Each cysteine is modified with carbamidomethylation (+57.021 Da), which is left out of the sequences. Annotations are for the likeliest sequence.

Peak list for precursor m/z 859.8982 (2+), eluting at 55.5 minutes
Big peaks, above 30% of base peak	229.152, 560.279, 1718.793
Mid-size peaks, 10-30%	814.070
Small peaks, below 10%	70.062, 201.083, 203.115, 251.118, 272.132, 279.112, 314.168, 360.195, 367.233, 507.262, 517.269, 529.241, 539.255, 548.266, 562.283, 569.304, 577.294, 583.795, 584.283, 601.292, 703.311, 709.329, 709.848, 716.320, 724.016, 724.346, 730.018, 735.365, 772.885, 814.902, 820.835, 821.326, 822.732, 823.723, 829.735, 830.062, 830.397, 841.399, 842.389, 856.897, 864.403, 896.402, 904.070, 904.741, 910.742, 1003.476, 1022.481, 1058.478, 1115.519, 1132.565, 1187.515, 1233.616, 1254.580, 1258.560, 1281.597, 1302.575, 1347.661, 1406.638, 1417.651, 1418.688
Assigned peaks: y5 601.292, y6 +D 716.320, y9 +DNI 1058.478, y10 +E 1187.515, y11 +A 1258.560, y12 2+ +F 703.311, b3 +DVV 314.168, b9 1003.476, precursor 1718.793
Best match: DVVFAEDNIDPEEAR [fairly high]
Chemical formula: C73H111N19O29
Calculated monoisotopic mass: 1717.7795 Da
Precursor mass error: +1.4 ppm
Cleavages seen: 6 of 14
From protein: Inosine-5'-monophosphate dehydrogenase (guaB, A0A1N5TDJ3)
Stretches of unproven order: D1-V3, D7-I9, P11-R15

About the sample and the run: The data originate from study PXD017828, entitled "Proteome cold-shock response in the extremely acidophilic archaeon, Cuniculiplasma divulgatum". This one is from Cuniculiplasma divulgatum. Sample conditions: strain: S5 (JCM 30642T); material: cells; medium: modified DSMZ medium 88. Enzymatic digestion was performed using trypsin.